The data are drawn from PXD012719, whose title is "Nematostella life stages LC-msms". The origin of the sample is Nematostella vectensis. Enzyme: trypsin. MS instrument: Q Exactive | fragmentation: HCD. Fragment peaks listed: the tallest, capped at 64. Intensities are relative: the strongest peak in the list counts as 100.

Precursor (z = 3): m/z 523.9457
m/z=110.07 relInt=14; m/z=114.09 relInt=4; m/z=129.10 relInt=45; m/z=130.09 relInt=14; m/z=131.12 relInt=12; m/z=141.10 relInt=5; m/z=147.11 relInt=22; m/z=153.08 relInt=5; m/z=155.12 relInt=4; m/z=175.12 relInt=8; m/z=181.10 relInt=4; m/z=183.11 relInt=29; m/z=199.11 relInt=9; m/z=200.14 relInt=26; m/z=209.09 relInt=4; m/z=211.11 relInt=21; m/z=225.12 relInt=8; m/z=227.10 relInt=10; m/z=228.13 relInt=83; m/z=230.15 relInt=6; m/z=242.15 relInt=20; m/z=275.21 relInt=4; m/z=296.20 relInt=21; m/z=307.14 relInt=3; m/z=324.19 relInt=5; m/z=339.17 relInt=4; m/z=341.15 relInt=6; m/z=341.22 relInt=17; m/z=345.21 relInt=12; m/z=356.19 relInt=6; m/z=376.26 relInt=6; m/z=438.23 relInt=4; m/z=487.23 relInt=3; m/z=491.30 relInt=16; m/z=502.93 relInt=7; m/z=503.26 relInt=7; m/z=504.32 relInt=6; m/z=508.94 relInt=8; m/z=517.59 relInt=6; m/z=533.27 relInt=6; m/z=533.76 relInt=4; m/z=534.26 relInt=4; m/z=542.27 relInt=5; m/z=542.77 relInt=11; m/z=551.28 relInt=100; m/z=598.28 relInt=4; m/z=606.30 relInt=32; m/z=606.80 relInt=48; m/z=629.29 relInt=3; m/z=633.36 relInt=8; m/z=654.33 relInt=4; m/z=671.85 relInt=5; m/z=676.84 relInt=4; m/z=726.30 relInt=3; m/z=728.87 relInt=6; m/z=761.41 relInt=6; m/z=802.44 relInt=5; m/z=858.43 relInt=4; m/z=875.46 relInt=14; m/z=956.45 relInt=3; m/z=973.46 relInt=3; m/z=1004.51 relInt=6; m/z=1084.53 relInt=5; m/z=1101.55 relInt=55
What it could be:
#1 LNIQPENQEQTKK, 99%
Chemical formula: C66H112N20O24; Theoretical neutral mass: 1568.8158 Da; Mass error: -0.4 ppm; Intensity explained: 73%; Bonds covered: 12 of 12; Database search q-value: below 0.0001; Protein match: Zinc finger ZPR1-type domain-containing protein (NEMVEDRAFT_v1g186301, A7S6J5); Residues: 209-221; Species: Nematostella vectensis
Annotation:
m/z 551.28: y9++
m/z 228.13: b2
m/z 1101.55: y9
m/z 606.80: y10-NH3++
m/z 129.10: y1-H2O
m/z 606.30: y10-H2O++
m/z 200.14: a2
m/z 147.11: y1
m/z 211.11: b2-NH3
m/z 242.15: internal IQ
m/z 341.22: b3
m/z 875.46: y7
m/z 130.09: y1-NH3
m/z 542.77: y9-NH3++
m/z 227.10: internal PE
m/z 199.11: internal PE-CO
m/z 633.36: y5
m/z 1004.51: y8
m/z 341.15: internal PEN
m/z 230.15: internal TK
m/z 376.26: y3
m/z 728.87: y12++
m/z 504.32: y4
m/z 356.19: internal NIQ
m/z 761.41: y6
m/z 324.19: b3-NH3
m/z 1084.53: y9-NH3
m/z 542.27: y9-H2O++
m/z 671.85: y11++
m/z 209.09: internal PE-H2O
m/z 275.21: y2
m/z 858.43: y7-NH3
m/z 438.23: y7++